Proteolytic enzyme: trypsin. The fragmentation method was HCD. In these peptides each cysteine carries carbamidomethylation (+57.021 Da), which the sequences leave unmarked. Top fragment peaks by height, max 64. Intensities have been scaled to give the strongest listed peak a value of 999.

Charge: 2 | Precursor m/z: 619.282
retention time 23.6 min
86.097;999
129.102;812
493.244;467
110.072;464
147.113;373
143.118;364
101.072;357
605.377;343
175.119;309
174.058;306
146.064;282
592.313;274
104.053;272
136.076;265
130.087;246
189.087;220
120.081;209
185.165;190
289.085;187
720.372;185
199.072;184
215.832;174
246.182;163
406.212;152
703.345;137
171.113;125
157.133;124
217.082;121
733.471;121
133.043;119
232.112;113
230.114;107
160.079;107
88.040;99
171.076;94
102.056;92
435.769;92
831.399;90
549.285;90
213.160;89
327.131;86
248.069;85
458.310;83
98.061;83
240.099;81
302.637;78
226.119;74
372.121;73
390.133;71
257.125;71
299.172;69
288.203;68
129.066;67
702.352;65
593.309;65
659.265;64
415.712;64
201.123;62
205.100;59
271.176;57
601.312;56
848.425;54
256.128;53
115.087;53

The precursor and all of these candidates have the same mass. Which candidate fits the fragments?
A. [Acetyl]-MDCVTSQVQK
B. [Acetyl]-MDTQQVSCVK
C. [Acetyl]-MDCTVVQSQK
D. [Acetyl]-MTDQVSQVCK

Result: B, [Acetyl]-MDTQQVSCVK. b and y ions matched in the spectrum: 3 for A, 10 for B, 3 for C and 6 for D.

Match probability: 99%
Assignments: 147.113 y1+, 246.182 y2+, 406.212 y3+, 493.244 y4+, 592.313 y5+, 720.372 y6+, 848.425 y7+, 174.058 b1+, 289.085 b2+, 390.133 b3+, 129.102 y1-H2O+, 130.087 y1-NH3+, 703.345 y6-NH3+, 831.399 y7-NH3+, 415.712 y7-H2O++, 372.121 b3-H2O+, 146.064 a1+, 88.040 imm. D, 101.072 imm. Q, 104.053 imm. M, 133.043 imm. C(cam)